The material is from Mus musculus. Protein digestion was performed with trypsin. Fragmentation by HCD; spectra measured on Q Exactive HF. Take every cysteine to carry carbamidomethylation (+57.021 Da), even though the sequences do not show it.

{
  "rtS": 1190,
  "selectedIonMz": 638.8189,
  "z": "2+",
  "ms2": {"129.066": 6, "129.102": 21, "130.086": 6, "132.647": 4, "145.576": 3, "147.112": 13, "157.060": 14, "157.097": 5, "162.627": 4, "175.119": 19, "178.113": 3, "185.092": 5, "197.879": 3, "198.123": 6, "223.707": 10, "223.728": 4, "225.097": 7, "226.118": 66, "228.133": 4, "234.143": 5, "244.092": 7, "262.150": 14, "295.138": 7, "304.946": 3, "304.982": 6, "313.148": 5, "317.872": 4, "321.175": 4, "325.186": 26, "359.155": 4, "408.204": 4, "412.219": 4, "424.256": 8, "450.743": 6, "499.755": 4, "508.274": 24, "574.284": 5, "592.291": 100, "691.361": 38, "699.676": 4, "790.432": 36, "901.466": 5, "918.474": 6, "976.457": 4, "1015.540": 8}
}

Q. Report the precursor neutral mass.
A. It comes to 1275.623 Da, via (m/z − 1.00728) × 2.

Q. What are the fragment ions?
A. {"147.112": "y1", "234.143": "y2", "321.175": "y3", "408.204": "y4", "592.291": "y6", "691.361": "y7", "790.432": "y8", "918.474": "y9", "1015.540": "y10", "508.274": "y10 2+", "359.155": "b4", "129.102": "y1-H2O", "130.086": "y1-NH3", "574.284": "y6-H2O", "901.466": "y9-NH3", "450.743": "y9-H2O 2+", "499.755": "y10-NH3 2+", "157.060": "b2-H2O", "244.092": "b3-H2O", "157.097": "SP-CO internal", "185.092": "SP internal", "198.123": "PQ-CO internal", "226.118": "PQ internal", "228.133": "QV internal", "295.138": "SPQ-H2O internal", "313.148": "SPQ internal", "325.186": "PQV internal", "412.219": "SPQV internal", "424.256": "PQVV internal"}

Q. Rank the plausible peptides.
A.
1) SSSPQVVPSSSSK (secure, 99%)

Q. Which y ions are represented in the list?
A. y1, y2, y3, y4, y6, y7, y8, y9 and y10.

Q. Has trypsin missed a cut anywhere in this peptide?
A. Missed cleavages: none.

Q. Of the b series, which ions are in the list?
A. b4.